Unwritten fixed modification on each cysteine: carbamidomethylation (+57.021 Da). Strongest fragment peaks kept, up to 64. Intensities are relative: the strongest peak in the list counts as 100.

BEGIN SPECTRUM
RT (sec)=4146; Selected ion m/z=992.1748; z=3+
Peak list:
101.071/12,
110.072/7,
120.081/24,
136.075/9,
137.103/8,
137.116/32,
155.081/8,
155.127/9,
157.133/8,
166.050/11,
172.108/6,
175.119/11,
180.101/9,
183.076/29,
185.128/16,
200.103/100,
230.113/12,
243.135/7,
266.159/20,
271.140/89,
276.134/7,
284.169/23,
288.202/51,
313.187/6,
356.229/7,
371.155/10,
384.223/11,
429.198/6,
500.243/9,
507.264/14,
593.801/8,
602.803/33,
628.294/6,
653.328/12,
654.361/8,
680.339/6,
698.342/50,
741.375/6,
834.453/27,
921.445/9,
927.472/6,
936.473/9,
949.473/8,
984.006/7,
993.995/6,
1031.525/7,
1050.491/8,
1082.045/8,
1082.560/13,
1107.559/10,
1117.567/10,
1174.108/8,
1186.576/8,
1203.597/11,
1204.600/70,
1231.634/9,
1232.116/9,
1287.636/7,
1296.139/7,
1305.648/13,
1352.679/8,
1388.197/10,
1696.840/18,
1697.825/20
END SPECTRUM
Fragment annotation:
- y1, 155.127
- y2, 284.169
- y4, 500.243
- y6, 698.342
- y7, 834.453
- y8, 949.473
- y10, 1107.559
- y11, 1204.600
- y11^2, 602.803
- y12, 1305.648
- y12^2, 653.328
- y19^2, 1082.045
- y20^2, 1117.567
- y21^2, 1174.108
- y22^2, 1231.634
- y23^2, 1296.139
- y24^2, 1352.679
- y25^2, 1388.197
- b2, 200.103
- b3, 271.140
- b4, 384.223
- b6, 628.294
- b7, 741.375
- y1-18, 137.116
- y2-18, 266.159
- y6-18, 680.339
- y11-18, 1186.576
- y11-18^2, 593.801
- y12-18, 1287.636
- b2-17, 183.076
- a2, 172.108
- a4, 356.229
- int. PG, 155.081
- int. AL-28, 157.133
- int. AL, 185.128
- int. QT, 230.113
- int. LE, 243.135
- int. FQ, 276.134
- int. QAL, 313.187
- int. PGTD, 371.155
- int. ALED, 429.198
- int. PGTDK(+8), 507.264
- Imm-Q, 101.071
- Imm-F, 120.081
Candidate: AQALEDLAGFK(+8)ELFQTPGTDK(+8)PTTDEK(+8)
Certainty: firm, 99%
Modifications: a heavy SILAC label on K11, a heavy SILAC label on K21 and a heavy SILAC label on K27 | Share of listed intensity explained: 77% | Bond coverage: 16 of 26 | Source protein: Proliferation marker protein Ki-67 (MKI67, P46013) | Position in protein: 2310-2336 | Residues whose order the peaks leave open: A1-Q2, G9-Q15, G18-T19, P22-T23, T24-D25

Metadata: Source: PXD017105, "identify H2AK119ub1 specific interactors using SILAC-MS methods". Species sampled: Homo sapiens. Conditions of this sample: strain: HEK293T; material: nuclear extract pull-down; extract: mononucleosome pull-down, in-gel digest; bait: H2AK119ub1 mononucleosome and unmodified H2A mononucleosome mixed. Digestion: trypsin. Spectra from Q Exactive, fragmentation method HCD.